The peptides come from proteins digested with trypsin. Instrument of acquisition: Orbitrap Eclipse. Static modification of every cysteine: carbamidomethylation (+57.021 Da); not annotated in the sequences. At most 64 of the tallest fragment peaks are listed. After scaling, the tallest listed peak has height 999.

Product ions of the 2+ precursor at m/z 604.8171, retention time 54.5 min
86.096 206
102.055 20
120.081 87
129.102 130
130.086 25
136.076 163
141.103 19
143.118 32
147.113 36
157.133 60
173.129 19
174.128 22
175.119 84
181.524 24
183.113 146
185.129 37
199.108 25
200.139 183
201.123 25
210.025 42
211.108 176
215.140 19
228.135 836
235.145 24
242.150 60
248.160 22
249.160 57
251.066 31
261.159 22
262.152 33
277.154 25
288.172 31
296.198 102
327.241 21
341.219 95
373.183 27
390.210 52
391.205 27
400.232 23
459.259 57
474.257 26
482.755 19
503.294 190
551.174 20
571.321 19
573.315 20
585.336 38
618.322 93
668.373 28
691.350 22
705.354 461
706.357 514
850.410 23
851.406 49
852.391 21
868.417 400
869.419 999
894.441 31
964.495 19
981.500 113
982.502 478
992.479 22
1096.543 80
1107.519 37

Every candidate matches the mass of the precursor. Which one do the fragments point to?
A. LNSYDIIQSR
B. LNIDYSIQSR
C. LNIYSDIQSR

C = LNIYSDIQSR.

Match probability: 99%
Fragment matches:
ion	m/z
imm. L/I	86.096
imm. Y	136.076
y(1)	175.119
a(2)	200.139
b(2)-NH3	211.108
b(2)	228.135
internal IQ	242.150
internal IY-CO	249.160
y(2)	262.152
internal IY	277.154
b(3)	341.219
y(3)-NH3	373.183
y(3)	390.210
y(4)	503.294
y(5)	618.322
y(6)	705.354
y(7)-H2O	850.410
y(7)	868.417
y(8)	981.500